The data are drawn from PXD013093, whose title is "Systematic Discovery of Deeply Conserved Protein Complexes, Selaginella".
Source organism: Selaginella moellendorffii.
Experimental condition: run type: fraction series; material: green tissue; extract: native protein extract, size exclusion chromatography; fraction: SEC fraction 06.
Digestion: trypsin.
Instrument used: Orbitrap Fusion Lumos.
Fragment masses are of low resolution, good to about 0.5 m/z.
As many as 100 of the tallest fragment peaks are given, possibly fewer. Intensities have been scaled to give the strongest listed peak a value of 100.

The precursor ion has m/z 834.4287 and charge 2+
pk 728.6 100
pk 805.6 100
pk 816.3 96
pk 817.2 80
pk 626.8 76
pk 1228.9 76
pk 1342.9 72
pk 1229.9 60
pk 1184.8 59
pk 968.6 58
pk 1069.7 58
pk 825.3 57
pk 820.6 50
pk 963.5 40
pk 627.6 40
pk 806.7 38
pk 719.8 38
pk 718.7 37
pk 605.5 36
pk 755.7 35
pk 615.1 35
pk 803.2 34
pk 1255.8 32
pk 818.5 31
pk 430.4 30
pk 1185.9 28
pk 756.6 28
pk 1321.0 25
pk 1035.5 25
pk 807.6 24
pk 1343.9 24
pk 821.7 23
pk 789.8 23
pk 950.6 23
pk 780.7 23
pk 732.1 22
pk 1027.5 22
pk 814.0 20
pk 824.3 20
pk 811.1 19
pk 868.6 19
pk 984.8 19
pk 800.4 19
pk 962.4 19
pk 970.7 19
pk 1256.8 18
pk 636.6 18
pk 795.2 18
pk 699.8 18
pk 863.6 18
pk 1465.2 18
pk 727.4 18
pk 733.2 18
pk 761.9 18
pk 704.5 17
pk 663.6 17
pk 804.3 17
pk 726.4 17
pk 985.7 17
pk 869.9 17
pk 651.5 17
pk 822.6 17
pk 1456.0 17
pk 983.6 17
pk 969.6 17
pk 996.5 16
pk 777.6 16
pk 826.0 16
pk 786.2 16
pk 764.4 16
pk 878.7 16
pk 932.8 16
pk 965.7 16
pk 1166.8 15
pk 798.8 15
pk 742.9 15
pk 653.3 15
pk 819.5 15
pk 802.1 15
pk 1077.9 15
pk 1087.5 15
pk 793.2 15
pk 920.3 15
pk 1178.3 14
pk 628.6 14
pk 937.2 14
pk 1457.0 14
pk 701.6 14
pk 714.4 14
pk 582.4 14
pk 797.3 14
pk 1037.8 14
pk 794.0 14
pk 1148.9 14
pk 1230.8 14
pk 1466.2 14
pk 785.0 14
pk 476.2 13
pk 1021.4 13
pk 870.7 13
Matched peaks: 605.5 y6, 718.7 y7, 805.6 y8, 968.6 y9, 1069.7 y10, 1184.8 y11, 1255.8 y12, 1342.9 y13, 1456.0 y14, 728.6 y14^2+, 863.6 b8, 1166.8 y11-H2O, 950.6 b9 or y9-H2O, 825.3 p-H2O^2+, 806.7 y8 13C, 969.6 y9 13C, 1185.9 y11 13C, 1256.8 y12 13C, 1343.9 y13 13C, 1457.0 y14 13C
Possible peptides:
1. LVISADTYSLEQGSGK (confidence 0.99)
Precursor error: +0.9 ppm
Share of listed intensity explained: 31%
Bonds covered: 9 of 15
Observed mass: 1666.843 Da